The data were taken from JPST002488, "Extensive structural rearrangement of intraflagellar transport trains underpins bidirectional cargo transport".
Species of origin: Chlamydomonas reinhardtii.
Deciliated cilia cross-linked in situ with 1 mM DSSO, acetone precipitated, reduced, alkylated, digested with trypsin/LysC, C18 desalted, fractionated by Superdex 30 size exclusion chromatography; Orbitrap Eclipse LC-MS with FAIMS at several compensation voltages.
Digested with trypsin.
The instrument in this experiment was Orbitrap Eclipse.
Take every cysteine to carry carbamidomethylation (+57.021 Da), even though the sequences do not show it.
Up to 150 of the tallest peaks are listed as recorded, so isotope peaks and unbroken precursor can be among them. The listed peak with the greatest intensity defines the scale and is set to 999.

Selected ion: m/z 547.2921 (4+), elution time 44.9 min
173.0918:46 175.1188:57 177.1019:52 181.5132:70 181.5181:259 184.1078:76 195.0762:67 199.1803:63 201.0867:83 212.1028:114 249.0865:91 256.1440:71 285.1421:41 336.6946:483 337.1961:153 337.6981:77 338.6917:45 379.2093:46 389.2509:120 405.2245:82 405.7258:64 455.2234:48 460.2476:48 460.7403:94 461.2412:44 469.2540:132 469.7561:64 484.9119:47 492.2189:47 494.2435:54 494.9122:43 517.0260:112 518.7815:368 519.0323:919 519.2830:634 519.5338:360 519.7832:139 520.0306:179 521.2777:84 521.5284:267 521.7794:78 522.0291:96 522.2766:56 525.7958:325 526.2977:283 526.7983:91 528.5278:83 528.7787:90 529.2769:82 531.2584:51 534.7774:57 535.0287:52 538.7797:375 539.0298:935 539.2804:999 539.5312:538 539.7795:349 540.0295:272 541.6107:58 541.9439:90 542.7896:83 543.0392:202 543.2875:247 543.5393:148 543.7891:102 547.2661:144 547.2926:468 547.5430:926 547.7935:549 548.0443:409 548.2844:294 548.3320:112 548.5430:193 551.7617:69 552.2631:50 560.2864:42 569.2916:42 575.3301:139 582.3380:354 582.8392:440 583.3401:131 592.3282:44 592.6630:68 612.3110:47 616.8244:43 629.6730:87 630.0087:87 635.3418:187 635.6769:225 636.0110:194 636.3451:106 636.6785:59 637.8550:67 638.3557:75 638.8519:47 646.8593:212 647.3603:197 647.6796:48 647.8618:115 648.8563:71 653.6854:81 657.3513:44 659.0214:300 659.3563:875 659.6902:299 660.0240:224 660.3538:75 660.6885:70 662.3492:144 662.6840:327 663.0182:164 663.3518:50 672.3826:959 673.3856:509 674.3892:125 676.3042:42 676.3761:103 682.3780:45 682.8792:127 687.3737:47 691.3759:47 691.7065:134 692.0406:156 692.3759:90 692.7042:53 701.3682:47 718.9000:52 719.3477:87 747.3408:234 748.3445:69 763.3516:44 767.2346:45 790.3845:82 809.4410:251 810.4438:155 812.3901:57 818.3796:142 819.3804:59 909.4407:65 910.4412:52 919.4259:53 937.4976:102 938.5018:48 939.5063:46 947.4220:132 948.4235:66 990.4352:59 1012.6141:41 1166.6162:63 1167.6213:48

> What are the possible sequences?
1) NPAERPSAAELLQHPWITR (prob. 0.99)

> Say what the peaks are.
672.3826 y5; 547.5430 prec 4+ 13C; 547.7935 prec 4+ 13C2; 673.3856 y5 13C; 336.6946 y5 2+; 547.2926 prec 4+; 582.8392 y9 2+ 13C; 548.0443 prec 4+ 13C3; 518.7815 y18 4+; 582.3380 y9 2+; 525.7958 y8 2+; 659.0214 y17 3+; 526.2977 y8 2+ 13C; 809.4410 y6; 543.2875 prec-NH3 4+ 13C; 635.6769 y16 3+ 13C; 646.8593 y10 2+; 543.0392 prec-NH3 4+; 647.3603 y10 2+ 13C; 636.0110 y16 3+ 13C2; 635.3418 y16 3+; 810.4438 y6 13C; 337.1961 y5 2+ 13C; 543.5393 prec-NH3 4+ 13C2; 575.3301 y4; 469.2540 y7 2+; 583.3401 y9 2+ 13C2; 674.3892 y5 13C2; 389.2509 y3; 647.8618 y10 2+ 13C2; 212.1028 b2; 636.3451 y16 3+ 13C3; 543.7891 prec-NH3 4+ 13C3; 937.4976 y7; 460.7403 y7-NH3 2+; 526.7983 y8 2+ 13C2; 542.7896 prec-H2O 4+; 405.2245 y6 2+; 337.6981 y5 2+ 13C2; 184.1078 a2; 638.3557 y10-H2O 2+ 13C; 592.6630 y15 3+ 13C; 195.0762 b2-NH3; 637.8550 y10-H2O 2+; 405.7258 y6 2+ 13C; 469.7561 y7 2+ 13C; 175.1188 y1; 938.5018 y7 13C; 460.2476 y7-H2O 2+; 691.3759 y18 3+; 638.8519 y10-H2O 2+ 13C2; 939.5063 y7 13C2; 379.2093 int. LQH; 682.3780 y11 2+; 461.2412 y7-NH3 2+ 13C; 592.3282 y15 3+; 569.2916 int. PSAAEL